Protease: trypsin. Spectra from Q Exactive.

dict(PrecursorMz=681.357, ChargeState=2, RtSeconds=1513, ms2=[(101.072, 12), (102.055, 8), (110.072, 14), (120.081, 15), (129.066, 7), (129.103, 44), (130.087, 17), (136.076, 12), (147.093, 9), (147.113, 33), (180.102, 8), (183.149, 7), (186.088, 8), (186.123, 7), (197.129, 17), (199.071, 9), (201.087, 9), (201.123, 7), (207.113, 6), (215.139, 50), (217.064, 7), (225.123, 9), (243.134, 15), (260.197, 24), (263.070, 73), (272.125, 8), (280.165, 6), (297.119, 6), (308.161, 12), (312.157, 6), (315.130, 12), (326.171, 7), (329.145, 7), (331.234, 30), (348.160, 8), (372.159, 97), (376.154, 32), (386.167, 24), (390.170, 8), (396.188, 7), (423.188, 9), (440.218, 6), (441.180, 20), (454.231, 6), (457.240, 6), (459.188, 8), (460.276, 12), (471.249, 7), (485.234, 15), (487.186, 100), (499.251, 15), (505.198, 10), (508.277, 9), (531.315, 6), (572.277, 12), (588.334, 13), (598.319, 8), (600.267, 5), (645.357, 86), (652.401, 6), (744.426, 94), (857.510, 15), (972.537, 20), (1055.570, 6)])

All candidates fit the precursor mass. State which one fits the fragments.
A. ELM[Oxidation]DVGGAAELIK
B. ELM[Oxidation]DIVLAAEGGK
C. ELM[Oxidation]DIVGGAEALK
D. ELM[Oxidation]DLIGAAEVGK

The answer is C. How many b and y ions match? 7 for A, 8 for B, 13 for C and 7 for D.

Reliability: 99%
Annotation: 147.11 -> y1 | 260.20 -> y2 | 331.23 -> y3 | 460.28 -> y4 | 531.32 -> y5 | 588.33 -> y6 | 645.36 -> y7 | 744.43 -> y8 | 857.51 -> y9 | 972.54 -> y10 | 243.13 -> b2 | 390.17 -> b3 | 505.20 -> b4 | 129.10 -> y1-18 | 130.09 -> y1-17 | 1055.57 -> y11-64 | 225.12 -> b2-18 | 326.17 -> b3-64 | 372.16 -> b3-18 | 487.19 -> b4-18 | 600.27 -> b5-18 | 102.06 -> a1 | 215.14 -> a2 | 101.07 -> int. GA-28 | 129.07 -> int. GA | 186.09 -> int. GGA | 201.09 -> int. AE | 263.07 -> int. M[Oxidation]D | 272.13 -> int. AEA | 315.13 -> int. GGAE | 329.15 -> int. GAEA | 376.15 -> int. LM[Oxidation]D